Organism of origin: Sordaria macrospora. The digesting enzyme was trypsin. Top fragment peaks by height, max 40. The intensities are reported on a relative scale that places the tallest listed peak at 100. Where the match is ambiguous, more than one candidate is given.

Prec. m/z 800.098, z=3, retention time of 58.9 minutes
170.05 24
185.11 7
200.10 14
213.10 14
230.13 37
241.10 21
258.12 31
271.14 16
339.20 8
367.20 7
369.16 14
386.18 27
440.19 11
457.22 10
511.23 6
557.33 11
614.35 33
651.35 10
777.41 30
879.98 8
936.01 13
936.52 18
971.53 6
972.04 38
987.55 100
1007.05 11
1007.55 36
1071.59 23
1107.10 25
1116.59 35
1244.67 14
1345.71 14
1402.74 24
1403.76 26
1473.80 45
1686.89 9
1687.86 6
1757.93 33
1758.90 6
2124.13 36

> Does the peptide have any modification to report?
No.

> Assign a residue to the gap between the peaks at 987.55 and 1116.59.
The residue mass of glutamate (E) is 129.04, which matches the gap of 129.04.

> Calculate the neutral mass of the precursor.
It is 2397.272 Da, since (m/z − 1.00728) × 3 gives that value.

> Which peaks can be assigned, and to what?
[(557.33, "y5+"), (614.35, "y6+ +G"), (777.41, "y7+ +Y"), (987.55, "y9+ +PI"), (1116.59, "y10+ +E"), (1244.67, "y11+ +K"), (1345.71, "y12+ +T"), (1402.74, "y13+ +G"), (1473.80, "y14+ +A"), (1686.89, "y16+ +NV"), (1757.93, "y17+ +A"), (936.01, "y18++ +L"), (971.53, "y19++ +A"), (1007.05, "y20++ +A"), (258.12, "b2+ +WA"), (386.18, "b3+ +Q"), (457.22, "b4+ +A"), (2124.13, "y21-NH3+"), (369.16, "b3-NH3+"), (440.19, "b4-NH3+"), (511.23, "b5-NH3+"), (230.13, "a2+"), (200.10, "internal AQ"), (271.14, "internal AQA")]

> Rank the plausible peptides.
WAQAALANVAGTKEPIYGPEAIK, almost certain

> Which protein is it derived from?
Survival factor 1 (SMACR_01812, A0A8S9A091), residues 4 to 26.

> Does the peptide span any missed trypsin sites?
The peptide has 1, after K13.

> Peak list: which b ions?
b2, b3 and b4.